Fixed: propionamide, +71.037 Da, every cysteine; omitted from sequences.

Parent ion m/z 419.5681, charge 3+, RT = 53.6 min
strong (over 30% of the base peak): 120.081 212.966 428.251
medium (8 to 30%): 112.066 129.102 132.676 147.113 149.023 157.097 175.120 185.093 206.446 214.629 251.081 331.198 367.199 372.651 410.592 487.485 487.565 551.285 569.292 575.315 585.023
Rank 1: SPPSVTLFPPSK, 0.99
Modifications: none | Monoisotopic mass: 1255.6812 Da | Intensity explained: 62% | Observed mass: 1255.682 Da | Order not fixed by the main ion series: S1-P2, P3-T6, P10-S11
Peak identities:
| m/z | ion |
|---|---|
| 120.08 | Imm-F |
| 129.10 | y1-H2O |
| 147.11 | y1 |
| 157.10 | a2 |
| 185.09 | b2 |
| 214.63 | y4++ |
| 331.20 | y3 |
| 428.25 | y4 |
| 551.29 | b6-H2O |
| 569.29 | b6 |
| 575.32 | y5 |

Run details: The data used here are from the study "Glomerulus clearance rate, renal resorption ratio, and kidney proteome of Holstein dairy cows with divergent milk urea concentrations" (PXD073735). The sample material stems from Bos taurus. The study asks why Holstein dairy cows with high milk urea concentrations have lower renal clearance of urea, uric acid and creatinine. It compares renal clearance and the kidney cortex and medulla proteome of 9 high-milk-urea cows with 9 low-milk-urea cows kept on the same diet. Sample details: strain: German Holstein; material: kidney cortex and medulla; medium: total mixed ration, 15% crude protein. The protease used was trypsin. Spectrometer: Q Exactive HF.